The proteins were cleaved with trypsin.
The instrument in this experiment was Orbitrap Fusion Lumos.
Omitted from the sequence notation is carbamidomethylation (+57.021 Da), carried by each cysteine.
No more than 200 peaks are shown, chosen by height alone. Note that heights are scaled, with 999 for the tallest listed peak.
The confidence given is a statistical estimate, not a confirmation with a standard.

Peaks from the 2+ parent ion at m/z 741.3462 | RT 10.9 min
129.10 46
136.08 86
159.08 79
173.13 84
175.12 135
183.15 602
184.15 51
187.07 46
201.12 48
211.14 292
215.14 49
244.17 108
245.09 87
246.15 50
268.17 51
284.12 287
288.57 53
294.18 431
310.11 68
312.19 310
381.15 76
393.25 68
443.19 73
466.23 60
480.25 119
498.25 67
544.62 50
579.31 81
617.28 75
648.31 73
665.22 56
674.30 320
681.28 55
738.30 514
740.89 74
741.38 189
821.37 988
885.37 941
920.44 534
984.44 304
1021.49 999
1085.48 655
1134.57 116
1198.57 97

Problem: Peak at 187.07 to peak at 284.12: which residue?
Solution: A difference of 97.05 is observed; it matches proline (P), residue mass 97.05.

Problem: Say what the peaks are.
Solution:
a2 159.08
y1 175.12
b2 187.07
y2 246.15
b3 284.12
int. PIT-H2O 294.18
int. PIT 312.19
y7(2+) 443.19
b5-H2O 480.25
b5 498.25
b6-H2O 579.31
y5-CH4SO 617.28
y11(2+) 648.31
y6-CH4SO 674.30
y5 681.28
y6 738.30
y7-CH4SO 821.37
y7 885.37
y8-CH4SO 920.44
y8 984.44
y9-CH4SO 1021.49
y9 1085.48
y10-CH4SO 1134.57
y10 1198.57

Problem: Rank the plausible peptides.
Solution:
1. DAPITVFGCM(+15.99)QAR 99%